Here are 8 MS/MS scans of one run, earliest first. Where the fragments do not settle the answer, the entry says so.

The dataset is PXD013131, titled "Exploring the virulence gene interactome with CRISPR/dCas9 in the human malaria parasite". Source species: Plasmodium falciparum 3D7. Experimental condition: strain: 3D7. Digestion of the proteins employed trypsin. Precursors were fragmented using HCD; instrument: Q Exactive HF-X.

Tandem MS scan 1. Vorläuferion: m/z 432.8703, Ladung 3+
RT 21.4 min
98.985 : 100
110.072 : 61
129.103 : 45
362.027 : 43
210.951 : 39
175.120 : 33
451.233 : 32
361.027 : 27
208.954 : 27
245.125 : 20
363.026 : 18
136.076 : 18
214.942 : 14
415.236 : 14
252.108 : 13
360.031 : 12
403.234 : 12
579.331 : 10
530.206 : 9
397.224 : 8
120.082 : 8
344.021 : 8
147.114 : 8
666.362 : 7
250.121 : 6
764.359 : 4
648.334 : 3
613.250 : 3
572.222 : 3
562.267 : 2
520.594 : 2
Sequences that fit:
* HNYDTSKFER | good
Elemental formula: C56H81N17O19; Cleavages seen: 6 of 9; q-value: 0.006
Ions assigned:
mz,ion
110.072,Imm-H
120.082,Imm-F
136.076,Imm-Y
175.120,y1
252.108,b2
451.233,y3
530.206,b4
579.331,y4
613.250,b5-H2O
666.362,y5

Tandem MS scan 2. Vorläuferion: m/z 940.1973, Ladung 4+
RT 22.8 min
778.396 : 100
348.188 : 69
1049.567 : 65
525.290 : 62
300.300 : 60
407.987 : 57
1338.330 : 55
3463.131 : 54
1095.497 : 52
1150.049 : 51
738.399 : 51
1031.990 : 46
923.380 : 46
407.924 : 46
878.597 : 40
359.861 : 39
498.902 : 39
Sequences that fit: unknown

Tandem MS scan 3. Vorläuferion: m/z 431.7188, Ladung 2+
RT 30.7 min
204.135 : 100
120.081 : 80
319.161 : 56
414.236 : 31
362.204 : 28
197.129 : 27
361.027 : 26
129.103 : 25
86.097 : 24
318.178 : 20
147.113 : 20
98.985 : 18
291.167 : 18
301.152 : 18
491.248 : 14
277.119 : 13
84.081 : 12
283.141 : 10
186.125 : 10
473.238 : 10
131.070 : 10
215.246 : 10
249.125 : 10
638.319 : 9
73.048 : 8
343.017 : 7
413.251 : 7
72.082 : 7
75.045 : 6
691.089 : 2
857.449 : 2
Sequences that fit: no reliable match

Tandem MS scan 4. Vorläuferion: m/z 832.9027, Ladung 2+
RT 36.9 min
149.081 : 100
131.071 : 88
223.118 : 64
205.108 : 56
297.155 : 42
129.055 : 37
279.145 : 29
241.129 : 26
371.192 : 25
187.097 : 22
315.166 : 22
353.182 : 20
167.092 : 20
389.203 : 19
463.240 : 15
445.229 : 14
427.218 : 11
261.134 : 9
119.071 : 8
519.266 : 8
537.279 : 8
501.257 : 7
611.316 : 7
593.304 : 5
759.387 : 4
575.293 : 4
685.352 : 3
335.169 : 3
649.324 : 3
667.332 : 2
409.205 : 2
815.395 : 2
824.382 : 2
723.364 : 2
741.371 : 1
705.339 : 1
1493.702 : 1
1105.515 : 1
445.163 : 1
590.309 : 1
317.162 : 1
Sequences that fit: no confident match

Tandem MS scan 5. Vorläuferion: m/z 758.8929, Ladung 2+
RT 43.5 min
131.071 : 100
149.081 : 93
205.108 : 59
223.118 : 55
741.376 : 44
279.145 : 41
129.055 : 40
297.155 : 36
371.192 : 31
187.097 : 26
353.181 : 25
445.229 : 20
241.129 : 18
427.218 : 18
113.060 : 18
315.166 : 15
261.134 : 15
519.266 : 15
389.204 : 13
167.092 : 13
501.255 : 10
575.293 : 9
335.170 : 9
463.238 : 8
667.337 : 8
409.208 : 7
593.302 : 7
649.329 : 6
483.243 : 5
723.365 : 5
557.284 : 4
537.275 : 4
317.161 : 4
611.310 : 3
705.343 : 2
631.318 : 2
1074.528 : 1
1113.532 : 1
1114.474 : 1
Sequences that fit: no reliable match

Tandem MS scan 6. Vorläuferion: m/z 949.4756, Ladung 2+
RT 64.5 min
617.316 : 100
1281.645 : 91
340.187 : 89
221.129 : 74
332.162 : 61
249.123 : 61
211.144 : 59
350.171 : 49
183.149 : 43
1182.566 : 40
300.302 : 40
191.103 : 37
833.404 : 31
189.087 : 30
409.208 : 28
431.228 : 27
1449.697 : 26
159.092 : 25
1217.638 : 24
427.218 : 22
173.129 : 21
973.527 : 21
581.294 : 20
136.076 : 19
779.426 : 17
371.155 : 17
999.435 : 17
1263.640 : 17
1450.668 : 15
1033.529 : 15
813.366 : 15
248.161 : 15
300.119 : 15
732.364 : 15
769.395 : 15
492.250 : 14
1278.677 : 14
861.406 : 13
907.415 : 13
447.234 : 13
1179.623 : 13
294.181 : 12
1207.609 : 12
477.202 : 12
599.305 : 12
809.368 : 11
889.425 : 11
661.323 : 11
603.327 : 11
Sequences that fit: not identified

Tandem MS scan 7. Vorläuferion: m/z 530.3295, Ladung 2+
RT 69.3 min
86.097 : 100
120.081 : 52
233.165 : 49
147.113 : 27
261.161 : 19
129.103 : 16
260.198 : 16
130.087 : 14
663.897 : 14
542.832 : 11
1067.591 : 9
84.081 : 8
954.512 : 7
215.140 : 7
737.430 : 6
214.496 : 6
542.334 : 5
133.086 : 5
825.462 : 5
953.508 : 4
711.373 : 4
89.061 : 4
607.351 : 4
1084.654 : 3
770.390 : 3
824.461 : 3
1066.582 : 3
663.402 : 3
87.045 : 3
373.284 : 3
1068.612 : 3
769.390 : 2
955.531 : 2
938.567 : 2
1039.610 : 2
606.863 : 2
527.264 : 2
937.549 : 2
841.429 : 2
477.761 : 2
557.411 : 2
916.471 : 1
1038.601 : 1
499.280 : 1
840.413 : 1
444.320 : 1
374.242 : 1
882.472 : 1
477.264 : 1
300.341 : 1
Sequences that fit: unidentified

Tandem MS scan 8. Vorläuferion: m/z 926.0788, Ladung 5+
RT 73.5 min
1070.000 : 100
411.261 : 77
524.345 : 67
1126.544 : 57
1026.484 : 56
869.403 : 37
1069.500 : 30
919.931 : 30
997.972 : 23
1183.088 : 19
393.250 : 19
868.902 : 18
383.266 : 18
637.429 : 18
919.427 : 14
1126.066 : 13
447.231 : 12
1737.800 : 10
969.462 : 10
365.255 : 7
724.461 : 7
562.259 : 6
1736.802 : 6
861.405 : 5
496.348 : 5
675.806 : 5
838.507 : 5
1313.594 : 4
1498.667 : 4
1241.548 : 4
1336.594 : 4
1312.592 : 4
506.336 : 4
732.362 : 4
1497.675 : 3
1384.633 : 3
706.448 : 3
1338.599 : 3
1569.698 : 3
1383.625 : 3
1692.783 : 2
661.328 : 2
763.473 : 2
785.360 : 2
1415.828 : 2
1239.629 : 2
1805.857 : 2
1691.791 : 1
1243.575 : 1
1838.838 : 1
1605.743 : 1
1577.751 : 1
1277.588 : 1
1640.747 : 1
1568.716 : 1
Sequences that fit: no reliable match